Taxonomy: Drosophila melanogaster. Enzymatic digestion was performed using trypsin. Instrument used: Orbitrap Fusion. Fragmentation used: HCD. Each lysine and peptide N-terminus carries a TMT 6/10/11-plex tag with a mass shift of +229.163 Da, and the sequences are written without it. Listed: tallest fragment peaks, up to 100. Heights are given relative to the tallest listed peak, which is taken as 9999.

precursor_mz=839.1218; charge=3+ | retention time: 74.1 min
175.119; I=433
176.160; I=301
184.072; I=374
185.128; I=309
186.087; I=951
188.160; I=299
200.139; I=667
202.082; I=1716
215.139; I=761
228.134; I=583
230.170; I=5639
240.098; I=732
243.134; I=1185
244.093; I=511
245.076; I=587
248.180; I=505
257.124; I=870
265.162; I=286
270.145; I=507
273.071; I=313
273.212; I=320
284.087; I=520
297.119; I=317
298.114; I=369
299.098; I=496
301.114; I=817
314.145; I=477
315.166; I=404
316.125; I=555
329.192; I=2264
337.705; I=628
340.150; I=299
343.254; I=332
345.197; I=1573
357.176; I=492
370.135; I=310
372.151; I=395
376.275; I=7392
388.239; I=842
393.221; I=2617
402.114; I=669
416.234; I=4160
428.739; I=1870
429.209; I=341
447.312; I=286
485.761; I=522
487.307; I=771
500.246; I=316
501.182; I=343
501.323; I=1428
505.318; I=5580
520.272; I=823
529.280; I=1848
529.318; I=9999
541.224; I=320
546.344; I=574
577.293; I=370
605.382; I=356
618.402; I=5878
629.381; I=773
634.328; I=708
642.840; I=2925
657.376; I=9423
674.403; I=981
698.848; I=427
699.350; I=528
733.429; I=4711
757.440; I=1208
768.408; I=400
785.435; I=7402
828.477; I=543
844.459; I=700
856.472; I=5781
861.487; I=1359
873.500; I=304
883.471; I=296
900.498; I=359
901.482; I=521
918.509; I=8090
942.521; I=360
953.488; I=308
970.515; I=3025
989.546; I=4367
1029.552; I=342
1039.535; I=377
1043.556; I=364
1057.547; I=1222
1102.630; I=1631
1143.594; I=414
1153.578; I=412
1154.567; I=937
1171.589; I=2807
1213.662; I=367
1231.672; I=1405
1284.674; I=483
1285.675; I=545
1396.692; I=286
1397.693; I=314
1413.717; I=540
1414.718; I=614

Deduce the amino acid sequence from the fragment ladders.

The 3+ precursor ion, m/z 839.1218, has neutral mass 2514.344 Da.

y ladder, starting at 19.018 for water plus a proton, read from the C-terminus:
y1 376.275: +357.257 = K(+229.16)
y2 505.318: +129.043 = E
y3 618.402: +113.084 = L/I
y4 733.429: +115.027 = D
y5 861.487: +128.058 = Q
y6 918.509: +57.022 = G
y7 989.546: +71.037 = A
y8 1102.630: +113.084 = L/I
y9 1231.672: +129.042 = E
MH+ exceeds the last y ion by 1283.68, corresponding to a gap of unknown composition

b-ion series, N-terminus onward, starting at 1.007 (a proton):
b1 345.197: +344.190 = D with the terminal +229.16
b2 416.234: +71.037 = A
b3 529.318: +113.084 = L/I
b4 657.376: +128.058 = Q
b5 785.435: +128.059 = Q
b6 856.472: +71.037 = A
b7 970.515: +114.043 = N
b8 1057.547: +87.032 = S
b9 1171.589: +114.042 = N
b10 1284.674: +113.085 = L/I
b11 1413.717: +129.043 = E

This spectrum was matched to DAIQQANSNIELAGQDLEK, which has a computed mass of 2514.333 Da. These steps cannot tell L from I.

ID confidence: confident, 99%
What each peak is:
ion	m/z
internal-NS-H2O	184.072
internal-AI	185.128
internal-AN	186.087
internal-NI-CO	200.139
internal-NS	202.082
internal-IE-CO	215.139
internal-NI	228.134
tag ion	230.170
internal-IE	243.134
internal-QD	244.093
internal-QQ	257.124
internal-NSN-H2O	298.114
internal-GQD	301.114
internal-QAN	314.145
internal-SNI	315.166
internal-NSN	316.125
b1	345.197
internal-NIE	357.176
internal-AGQD	372.151
y1	376.275
a2	388.239
b2	416.234
internal-NSNI	429.209
y2-H2O	487.307
a3	501.323
y2	505.318
b3	529.318
y3	618.402
a4	629.381
b4	657.376
y4	733.429
a5	757.440
b5-NH3	768.408
b5	785.435
a6	828.477
y5-NH3	844.459
b6	856.472
y5	861.487
y6-H2O	900.498
y6-NH3	901.482
y6	918.509
a7	942.521
b7-NH3	953.488
b7	970.515
y7	989.546
a8	1029.552
b8-H2O	1039.535
b8	1057.547
y8	1102.630
a9	1143.594
b9-H2O	1153.578
b9-NH3	1154.567
b9	1171.589
y9-H2O	1213.662
y9	1231.672
b10	1284.674
b10 isotope	1285.675
b11-NH3	1396.692
b11-NH3 isotope	1397.693
b11	1413.717
b11 isotope	1414.718